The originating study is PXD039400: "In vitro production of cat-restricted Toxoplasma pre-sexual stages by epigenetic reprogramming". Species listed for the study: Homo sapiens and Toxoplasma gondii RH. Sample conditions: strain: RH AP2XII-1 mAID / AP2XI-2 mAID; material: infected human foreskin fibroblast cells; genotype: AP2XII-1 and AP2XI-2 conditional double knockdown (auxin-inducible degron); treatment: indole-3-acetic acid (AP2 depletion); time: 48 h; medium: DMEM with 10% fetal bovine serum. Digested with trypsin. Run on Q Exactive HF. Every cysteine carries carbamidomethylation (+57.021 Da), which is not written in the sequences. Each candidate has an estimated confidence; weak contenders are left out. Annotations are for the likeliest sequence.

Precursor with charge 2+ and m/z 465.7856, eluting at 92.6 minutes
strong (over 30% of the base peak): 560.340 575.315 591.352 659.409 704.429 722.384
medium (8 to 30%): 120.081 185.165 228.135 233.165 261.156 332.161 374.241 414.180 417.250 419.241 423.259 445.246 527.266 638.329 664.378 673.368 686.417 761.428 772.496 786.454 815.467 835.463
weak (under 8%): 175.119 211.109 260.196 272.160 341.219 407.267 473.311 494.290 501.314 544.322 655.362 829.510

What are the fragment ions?
261.16: y3 +GGK, 374.24: y4 +L, 473.31: y5 +V, 560.34: y6 +S, 659.41: y7 +V, 772.50: y8 +L, 829.51: y9 +G, 272.16: b3 +TGL, 228.14: LGG internal

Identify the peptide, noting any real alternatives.
* TGLVSVLGGK, 99%

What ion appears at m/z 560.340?
m/z 560.340 corresponds to y6, i.e. the last 6 residues (SVLGGK), charge 1+.